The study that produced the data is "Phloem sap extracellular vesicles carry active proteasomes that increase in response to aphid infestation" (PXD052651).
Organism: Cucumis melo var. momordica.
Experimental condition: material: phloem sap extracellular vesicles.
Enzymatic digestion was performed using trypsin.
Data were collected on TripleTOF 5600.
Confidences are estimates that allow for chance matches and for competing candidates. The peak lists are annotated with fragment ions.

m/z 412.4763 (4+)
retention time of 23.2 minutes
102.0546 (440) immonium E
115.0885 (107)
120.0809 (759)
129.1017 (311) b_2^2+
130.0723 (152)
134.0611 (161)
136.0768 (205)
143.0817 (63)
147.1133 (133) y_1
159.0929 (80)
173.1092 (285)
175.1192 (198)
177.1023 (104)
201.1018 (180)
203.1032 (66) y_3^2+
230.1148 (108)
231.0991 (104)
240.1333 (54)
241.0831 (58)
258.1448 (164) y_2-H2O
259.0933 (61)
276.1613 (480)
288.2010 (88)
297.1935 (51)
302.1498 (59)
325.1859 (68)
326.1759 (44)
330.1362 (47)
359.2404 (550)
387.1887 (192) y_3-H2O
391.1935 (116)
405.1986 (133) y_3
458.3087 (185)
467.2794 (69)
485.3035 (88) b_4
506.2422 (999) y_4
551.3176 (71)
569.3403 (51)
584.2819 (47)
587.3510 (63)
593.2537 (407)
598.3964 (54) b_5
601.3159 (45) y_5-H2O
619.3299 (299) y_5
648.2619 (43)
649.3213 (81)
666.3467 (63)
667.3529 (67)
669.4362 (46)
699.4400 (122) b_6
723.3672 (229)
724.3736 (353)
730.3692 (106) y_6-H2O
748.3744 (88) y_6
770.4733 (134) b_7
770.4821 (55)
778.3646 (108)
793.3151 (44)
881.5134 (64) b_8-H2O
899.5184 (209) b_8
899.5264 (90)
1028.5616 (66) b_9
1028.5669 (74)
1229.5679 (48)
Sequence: KKLDLTAEELTEEK
Confidence: 0.99
Molecular formula: C71H123N17O27 | Precursor error: -0.8 ppm | Share of listed intensity explained: 37% | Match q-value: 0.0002 | Organism: Cucumis melo | Precursor neutral mass: 1645.876 Da